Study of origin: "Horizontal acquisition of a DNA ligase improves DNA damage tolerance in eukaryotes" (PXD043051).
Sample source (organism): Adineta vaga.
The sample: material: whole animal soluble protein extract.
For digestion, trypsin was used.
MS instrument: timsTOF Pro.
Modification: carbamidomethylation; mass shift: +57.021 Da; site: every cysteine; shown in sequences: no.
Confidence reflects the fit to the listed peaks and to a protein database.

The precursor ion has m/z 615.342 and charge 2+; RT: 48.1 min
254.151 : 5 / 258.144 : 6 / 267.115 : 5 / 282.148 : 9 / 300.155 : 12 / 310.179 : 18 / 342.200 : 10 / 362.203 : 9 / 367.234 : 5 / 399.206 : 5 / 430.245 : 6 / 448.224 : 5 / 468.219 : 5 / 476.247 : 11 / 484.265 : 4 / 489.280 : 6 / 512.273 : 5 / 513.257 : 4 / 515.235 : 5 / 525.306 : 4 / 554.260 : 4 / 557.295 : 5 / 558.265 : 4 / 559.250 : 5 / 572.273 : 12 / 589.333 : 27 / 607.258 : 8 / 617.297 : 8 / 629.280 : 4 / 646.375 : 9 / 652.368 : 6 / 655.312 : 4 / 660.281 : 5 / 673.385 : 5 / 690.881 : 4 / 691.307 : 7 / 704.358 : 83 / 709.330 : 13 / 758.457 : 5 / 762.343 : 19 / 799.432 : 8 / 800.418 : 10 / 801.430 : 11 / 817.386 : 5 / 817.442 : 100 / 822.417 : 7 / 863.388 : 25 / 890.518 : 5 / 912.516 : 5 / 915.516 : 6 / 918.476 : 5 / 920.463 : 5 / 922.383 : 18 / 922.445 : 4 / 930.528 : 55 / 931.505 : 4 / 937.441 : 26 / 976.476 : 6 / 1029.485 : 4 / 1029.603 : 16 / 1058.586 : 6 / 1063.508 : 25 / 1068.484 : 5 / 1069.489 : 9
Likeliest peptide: EAVILDLNTNK (confidence 0.99)
Modifications: none
Chemical formula: C53H92N14O19
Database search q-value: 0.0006
Peak labels:
282.148  b3-H2O
300.155  b3
342.200  internal-ILD
362.203  y3
476.247  y4
589.333  y5
704.358  y6
799.432  y7-H2O
800.418  y7-NH3
817.442  y7
912.516  y8-H2O
930.528  y8
1029.603  y9